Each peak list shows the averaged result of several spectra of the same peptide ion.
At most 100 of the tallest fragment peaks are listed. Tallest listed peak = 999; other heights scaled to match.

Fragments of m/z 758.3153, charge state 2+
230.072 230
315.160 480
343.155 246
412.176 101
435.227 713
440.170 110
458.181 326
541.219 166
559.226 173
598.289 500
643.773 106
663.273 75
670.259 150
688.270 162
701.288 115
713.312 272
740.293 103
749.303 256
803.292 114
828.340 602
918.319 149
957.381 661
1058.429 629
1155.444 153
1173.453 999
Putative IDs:
1) N(deam)GGIDTEDDYPYR: 99%
Modified residues: deamidation on N1 | Chemical formula: C64H90N16O27 | Explained intensity: 96% | Backbone bonds with an ion: 8 of 12 | Order not fixed by the main ion series: N1-G3, P11-R13
Annotation:
- 230.072: b3
- 315.160: a4
- 343.155: b4
- 435.227: y3
- 440.170: b5-H2O
- 458.181: b5
- 541.219: b6-H2O
- 559.226: b6
- 598.289: y4
- 643.773: y10(2+)
- 663.273: y11-H2O(2+)
- 670.259: b7-H2O
- 688.270: b7
- 713.312: y5
- 749.303: precursor-H2O(2+)
- 803.292: b8
- 828.340: y6
- 918.319: b9
- 957.381: y7
- 1058.429: y8
- 1155.444: y9-H2O
- 1173.453: y9

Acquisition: The sample was taken from Zea mays. Fragment ions were generated by CID.